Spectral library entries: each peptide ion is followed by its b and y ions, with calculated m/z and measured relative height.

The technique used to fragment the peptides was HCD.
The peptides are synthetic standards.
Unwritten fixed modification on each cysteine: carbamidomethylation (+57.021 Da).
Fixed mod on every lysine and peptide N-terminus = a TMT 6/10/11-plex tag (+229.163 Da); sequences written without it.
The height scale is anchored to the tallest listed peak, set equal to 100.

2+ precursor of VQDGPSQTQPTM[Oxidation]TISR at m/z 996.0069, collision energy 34
• (175.119, 11) = y1
• (262.151, 6) = y2
• (329.239, 28) = b1
• (375.235, 6) = y3
• (457.297, 14) = b2
• (476.283, 6) = y4
• (572.324, 100) = b3
• (629.346, 11) = b4
• (813.430, 3) = b6
• (821.419, 8) = y7
• (941.489, 8) = b7
• (949.477, 3) = y8
• (1042.537, 6) = b8
• (1170.595, 17) = b9
• (1419.690, 11) = y13

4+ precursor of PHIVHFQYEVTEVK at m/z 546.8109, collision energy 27
• (238.176, 9) = y2 2+
• (289.187, 1) = b3 2+
• (302.697, 1) = y3 2+
• (353.221, 7) = y4 2+
• (363.545, 5) = b7 3+
• (376.276, 100) = y1
• (407.250, 5) = b5 2+
• (417.899, 4) = b8 3+
• (460.914, 23) = b9 3+
• (464.282, 2) = b2
• (475.344, 69) = y2
• (480.784, 4) = b6 2+
• (493.936, 2) = b10 3+
• (527.619, 12) = b11 3+
• (544.814, 29) = b7 2+
• (577.366, 2) = b3
• (604.387, 24) = y3
• (626.345, 18) = b8 2+
• (676.434, 3) = b4
• (690.867, 76) = b9 2+
• (705.434, 13) = y4
• (740.401, 30) = b10 2+
• (790.925, 5) = b11 2+
• (804.503, 1) = y5
• (813.493, 3) = b5
• (855.446, 8) = b12 2+
• (960.562, 1) = b6

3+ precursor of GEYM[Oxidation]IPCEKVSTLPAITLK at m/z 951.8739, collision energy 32
• (287.192, 7) = b1
• (376.276, 61) = y1
• (416.234, 20) = b2
• (436.294, 5) = y6 2+
• (489.360, 20) = y2
• (579.298, 10) = b3
• (590.407, 29) = y3
• (703.492, 10) = y4
• (726.333, 15) = b4
• (774.529, 8) = y5
• (791.904, 19) = b9 2+
• (815.039, 15) = y11 2+
• (839.417, 17) = b5
• (841.438, 24) = b10 2+
• (871.581, 100) = y6
• (884.954, 7) = b11 2+
• (935.478, 24) = b12 2+
• (936.470, 5) = b6
• (984.665, 12) = y7
• (992.020, 42) = b13 2+
• (1008.102, 53) = y14 2+
• (1064.644, 8) = y15 2+
• (1076.065, 3) = b15 2+
• (1085.713, 7) = y8
• (1172.745, 15) = y9
• (1183.131, 3) = b17 2+
• (1239.673, 3) = b18 2+

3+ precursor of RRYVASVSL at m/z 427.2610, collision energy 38
• (132.102, 88) = y1
• (219.134, 56) = y2
• (271.690, 6) = b2 2+
• (353.222, 7) = b3 2+
• (386.271, 4) = b1
• (402.756, 11) = b4 2+
• (438.274, 29) = b5 2+
• (481.790, 100) = b6 2+
• (531.325, 21) = b7 2+
• (574.841, 7) = b8 2+
• (575.340, 4) = y6
• (962.573, 3) = b6

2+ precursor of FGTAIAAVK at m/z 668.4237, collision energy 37
• (376.276, 100) = y1
• (377.239, 43) = b1
• (434.260, 24) = b2
• (475.344, 39) = y2
• (535.308, 40) = b3
• (546.381, 47) = y3
• (606.345, 72) = b4
• (617.418, 65) = y4
• (719.429, 59) = b5
• (730.502, 30) = y5
• (790.466, 67) = b6
• (801.540, 21) = y6
• (861.503, 62) = b7
• (902.587, 13) = y7
• (959.609, 37) = y8
• (960.572, 41) = b8